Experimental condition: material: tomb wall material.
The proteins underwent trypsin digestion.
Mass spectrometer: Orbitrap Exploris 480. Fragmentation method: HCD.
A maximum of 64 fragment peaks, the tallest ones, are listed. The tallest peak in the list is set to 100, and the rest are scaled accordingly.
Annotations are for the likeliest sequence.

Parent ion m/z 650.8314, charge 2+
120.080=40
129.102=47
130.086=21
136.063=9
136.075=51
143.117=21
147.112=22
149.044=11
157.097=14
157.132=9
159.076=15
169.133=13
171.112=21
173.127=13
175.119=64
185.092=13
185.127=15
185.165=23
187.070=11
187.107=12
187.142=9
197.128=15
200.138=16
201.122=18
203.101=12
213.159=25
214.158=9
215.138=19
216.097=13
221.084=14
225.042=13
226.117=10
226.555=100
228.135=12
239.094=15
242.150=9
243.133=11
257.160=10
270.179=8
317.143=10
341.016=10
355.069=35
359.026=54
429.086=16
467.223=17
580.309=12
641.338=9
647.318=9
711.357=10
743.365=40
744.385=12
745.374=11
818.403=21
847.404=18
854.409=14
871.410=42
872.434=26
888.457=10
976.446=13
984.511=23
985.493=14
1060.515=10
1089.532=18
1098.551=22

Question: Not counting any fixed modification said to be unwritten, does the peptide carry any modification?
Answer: No modifications to list.

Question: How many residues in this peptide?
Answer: Residue count: 10.

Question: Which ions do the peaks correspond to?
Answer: {"y1": 175.119, "y3": 467.223, "y4": 580.309, "y5": 743.365, "y6": 871.410, "y7": 984.511, "y8": 1098.551, "b2": 203.101, "b3": 317.143, "y6-NH3": 854.409, "b2-H2O": 185.092, "imm(Y)": 136.075}

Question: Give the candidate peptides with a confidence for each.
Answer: TTNLQYIYER (99%)

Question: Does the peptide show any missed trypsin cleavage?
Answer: Missed sites: 0.

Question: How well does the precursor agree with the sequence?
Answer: Error +1.8 ppm vs. calculated m/z 650.8302.

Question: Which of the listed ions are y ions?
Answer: y1, y3, y4, y5, y6, y7 and y8.